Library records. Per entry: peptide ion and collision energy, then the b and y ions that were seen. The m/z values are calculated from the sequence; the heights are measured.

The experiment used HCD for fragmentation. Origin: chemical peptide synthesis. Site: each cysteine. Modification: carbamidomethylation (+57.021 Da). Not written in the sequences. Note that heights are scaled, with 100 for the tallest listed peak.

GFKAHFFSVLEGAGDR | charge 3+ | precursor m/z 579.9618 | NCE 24
175.12 4 y1
205.10 7 b2
302.64 3 y6^2
344.68 4 b6^2
347.17 12 y3
359.18 13 y7^2
408.71 2 y8^2
418.20 24 y4
461.73 17 b8^2
475.23 89 y5
511.27 49 b9^2
541.29 9 b5
567.81 45 b10^2
604.27 100 y6
632.33 44 b11^2
660.84 10 b12^2
667.83 3 y12^2
688.36 2 b6
696.36 8 b13^2
717.35 59 y7
767.39 10 y14^2
816.42 10 y8
835.42 8 b7
903.45 17 y9
922.46 7 b8
1021.53 20 b9
1134.61 7 b10

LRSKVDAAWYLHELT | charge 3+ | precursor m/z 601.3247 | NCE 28
120.07 67 y1
233.15 33 y2
270.19 6 b2
292.70 11 b5^2
350.21 56 b6^2
362.19 11 y3
385.73 44 b7^2
421.25 50 b8^2
485.32 11 b4
499.25 39 y4
514.29 56 b9^2
584.39 22 b5
595.82 28 b10^2
612.34 22 y5
652.36 56 b11^2
699.41 28 b6
720.89 72 b12^2
770.45 17 b7
775.40 61 y6
785.41 100 b13^2
841.49 44 b8
841.95 50 b14^2
961.48 50 y7
1032.51 17 y8
1103.55 11 y9
1303.72 6 b11

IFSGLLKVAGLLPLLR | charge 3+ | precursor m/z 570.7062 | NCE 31
175.12 7 y1
249.67 23 y4^2
261.16 22 b2
288.20 3 y2
306.22 1 y5^2
348.19 3 b3
401.29 6 y3
405.21 3 b4
498.34 100 y4
518.30 5 b5
540.37 14 y10^2
596.91 7 y11^2
611.42 19 y5
631.38 4 b6
653.45 1 y12^2
681.96 6 y13^2
724.51 7 y6
725.48 74 y14^2
759.48 3 b7
781.53 41 y7
799.01 17 y15^2
852.57 59 y8
858.54 3 b8
929.58 1 b9
951.63 45 y9
986.60 10 b10
1079.73 15 y10
1099.69 11 b11